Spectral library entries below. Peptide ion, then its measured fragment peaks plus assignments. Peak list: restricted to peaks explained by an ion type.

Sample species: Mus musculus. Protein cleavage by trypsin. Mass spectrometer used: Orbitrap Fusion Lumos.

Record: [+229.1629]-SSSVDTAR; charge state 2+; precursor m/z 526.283
155.08 <32%>(int(TA-H2O)) 158.09 <27%>(y1-NH3) 173.09 <5%>(int(TA)) 175.12 <100%>(y1) 229.13 <10%>(y2-NH3) 230.17 <52%>(whole tag)
246.16 <14%>(y2) 289.21 <6%>(a1) 317.20 <11%>(b1) 330.18 <5%>(y3-NH3) 347.20 <63%>(y3) 404.24 <8%>(b2)
463.27 <5%>(a3) 473.26 <4%>(b3-H2O) 491.27 <24%>(b3) 562.34 <8%>(a4) 590.34 <14%>(b4) 705.36 <63%>(b5)
735.36 <7%>(y7) 788.40 <7%>(b6-H2O) 806.41 <12%>(b6)
Conf.: high

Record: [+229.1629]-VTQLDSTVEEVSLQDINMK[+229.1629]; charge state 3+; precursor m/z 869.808
173.13 <13%>(int(TV-CO)) 183.11 <10%>(int(TV-H2O)) 201.12 <19%>(int(TV)) 229.12 <21%>(int(LD)) 230.17 <100%>(whole tag) 241.08 <10%>(int(EE-H2O))
244.09 <19%>(int(QD)) 259.09 <12%>(int(EE)) 329.24 <18%>(b1) 376.28 <58%>(y1) 430.29 <13%>(b2) 507.32 <28%>(y2)
558.34 <44%>(b3) 621.36 <36%>(y3) 671.43 <24%>(b4) 734.44 <19%>(y4) 786.46 <45%>(b5) 849.47 <27%>(y5)
855.48 <16%>(b6-H2O) 873.49 <21%>(b6) 956.53 <45%>(b7-H2O) 960.50 <9%>(y6-NH3) 974.54 <40%>(b7) 977.53 <17%>(y6)
1055.59 <10%>(b8-H2O) 1073.60 <13%>(b8) 1177.64 <12%>(y8) 1202.64 <17%>(b9) 1331.69 <7%>(b10) 1332.69 <9%>(b10 isotope)
Conf.: high

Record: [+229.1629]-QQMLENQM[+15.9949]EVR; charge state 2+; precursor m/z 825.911
158.09 <17%>(y1-NH3) 175.12 <43%>(y1) 230.17 <100%>(whole tag) 243.11 <8%>(int(NQ)) 243.13 <7%>(int(LE)) 257.16 <13%>(y2-NH3)
274.19 <48%>(y2) 330.23 <31%>(a1) 358.23 <47%>(b1) 385.22 <6%>(y3-H2O) 403.23 <12%>(y3) 458.29 <9%>(a2)
486.29 <43%>(b2) 589.33 <11%>(a3) 617.33 <45%>(b3) 702.42 <6%>(a4) 728.37 <22%>(y6-CH4SO) 730.41 <33%>(b4)
793.91 <55%>(p-CH4SO++) 831.46 <6%>(a5) 857.41 <9%>(y7-CH4SO) 859.45 <46%>(b5) 970.49 <16%>(y8-CH4SO) 973.50 <24%>(b6)
1101.54 <23%>(y9-CH4SO) 1229.59 <21%>(y10-CH4SO)
Conf.: high

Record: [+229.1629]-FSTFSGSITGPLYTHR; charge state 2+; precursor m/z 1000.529
120.08 <7%>(imm. F) 155.08 <3%>(int(GP)) 158.09 <7%>(y1-NH3) 175.12 <38%>(y1) 183.15 <5%>(int(PL-CO)) 211.14 <6%>(int(PL))
230.17 <100%>(whole tag) 239.11 <9%>(int(TH)) 256.13 <5%>(int(TGP)) 268.17 <4%>(int(GPL)) 295.15 <17%>(y2-NH3) 312.18 <7%>(y2)
349.24 <21%>(a1) 377.24 <20%>(b1) 396.20 <11%>(y3-NH3) 413.23 <4%>(y3) 436.28 <6%>(a2) 464.27 <19%>(b2)
537.32 <8%>(a3) 547.31 <5%>(b3-H2O) 565.32 <18%>(b3) 684.39 <7%>(a4) 712.39 <8%>(b4) 769.40 <5%>(y6-NH3)
786.43 <4%>(y6) 799.42 <5%>(b5) 826.42 <4%>(y7-NH3) 843.45 <5%>(y7) 856.44 <6%>(b6) 915.48 <5%>(a7)
943.47 <8%>(b7) 1028.56 <3%>(a8) 1056.56 <8%>(b8) 1196.62 <4%>(b10-H2O) 1201.63 <4%>(y11) 1214.62 <8%>(b10)
Conf.: high